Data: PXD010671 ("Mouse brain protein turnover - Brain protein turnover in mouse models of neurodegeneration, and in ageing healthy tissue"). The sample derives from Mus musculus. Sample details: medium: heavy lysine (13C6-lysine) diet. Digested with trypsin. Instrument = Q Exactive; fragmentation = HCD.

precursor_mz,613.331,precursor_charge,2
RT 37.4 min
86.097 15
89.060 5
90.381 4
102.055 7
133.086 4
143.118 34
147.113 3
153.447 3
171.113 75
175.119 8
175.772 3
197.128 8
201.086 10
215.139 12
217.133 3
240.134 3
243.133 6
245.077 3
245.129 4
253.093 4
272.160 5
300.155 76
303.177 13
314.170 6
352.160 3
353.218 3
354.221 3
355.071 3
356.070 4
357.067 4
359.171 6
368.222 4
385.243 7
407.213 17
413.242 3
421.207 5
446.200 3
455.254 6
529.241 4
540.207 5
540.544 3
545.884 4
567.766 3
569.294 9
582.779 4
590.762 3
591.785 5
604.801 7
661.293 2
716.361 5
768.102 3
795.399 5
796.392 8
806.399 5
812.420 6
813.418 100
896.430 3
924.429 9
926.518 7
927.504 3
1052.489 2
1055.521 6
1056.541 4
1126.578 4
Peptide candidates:
1. VAEIPFNSTNK[Label:13C(6)]	99%
Formula: C48[13C]6H86N14O18
Calculated monoisotopic mass: 1224.6446 Da
Matched intensity: 72%
Bonds covered: 8 of 10
Measured neutral mass: 1224.647 Da
Residues the ladder does not order: T9-K11
Assigned peaks: 86.097 L/I immonium, 102.055 E immonium, 143.118 a2, 171.113 b2, 201.086 int. AE, 215.139 int. EI-CO, 217.133 int. PF-CO, 243.133 int. EI, 245.129 int. PF, 272.160 a3, 300.155 b3, 314.170 int. AEI, 359.171 int. PFN, 368.222 y3, 385.243 a4, 407.213 y7(2+), 413.242 b4, 446.200 int. PFNS, 455.254 y4, 569.294 y5, 661.293 int. PFNSTN, 716.361 y6, 796.392 y7-NH3, 813.418 y7, 1055.521 b10-H2O, 1126.578 y10